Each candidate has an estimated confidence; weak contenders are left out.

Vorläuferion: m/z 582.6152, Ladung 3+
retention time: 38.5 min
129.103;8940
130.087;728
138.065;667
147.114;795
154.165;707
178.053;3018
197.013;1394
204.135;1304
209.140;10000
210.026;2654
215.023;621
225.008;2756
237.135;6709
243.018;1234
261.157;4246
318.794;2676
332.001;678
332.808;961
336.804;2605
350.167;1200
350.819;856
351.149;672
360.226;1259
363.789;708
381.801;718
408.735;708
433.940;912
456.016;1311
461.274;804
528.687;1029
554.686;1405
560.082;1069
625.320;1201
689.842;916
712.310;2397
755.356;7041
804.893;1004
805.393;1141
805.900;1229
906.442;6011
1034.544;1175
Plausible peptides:
* HVMESGAKGC[Carbamidomethyl]EVTVGGK, confident, 99%
PTMs: carbamidomethylation on C10
Chemical formula: C71H120N22O25S2
Precursor error: +0.1 ppm
Bonds covered: 11 of 16
Neutral mass: 1744.824 Da
Residues the ladder does not order: S5-A7, G9-V12
Fragment matches: 129.10 [y1-H2O]; 130.09 [y1-NH3]; 147.11 [y1]; 204.14 [y2]; 209.14 [a2]; 237.14 [b2]; 261.16 [y3]; 350.17 [b3-H2O]; 360.23 [y4]; 461.27 [y5]; 625.32 [y13^2+]; 689.84 [y14^2+]; 712.31 [b7]; 755.36 [y15^2+]; 804.89 [y16^2+]; 805.39 [y16^2+ iso1]; 805.90 [y16^2+ iso2]; 906.44 [y9]; 1034.54 [y10]

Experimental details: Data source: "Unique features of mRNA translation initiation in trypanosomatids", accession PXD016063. Species in the dataset: Leishmania tarentolae and Trypanosoma cruzi strain CL Brener. Enzymatic digestion was performed using trypsin. Spectra from Q Exactive.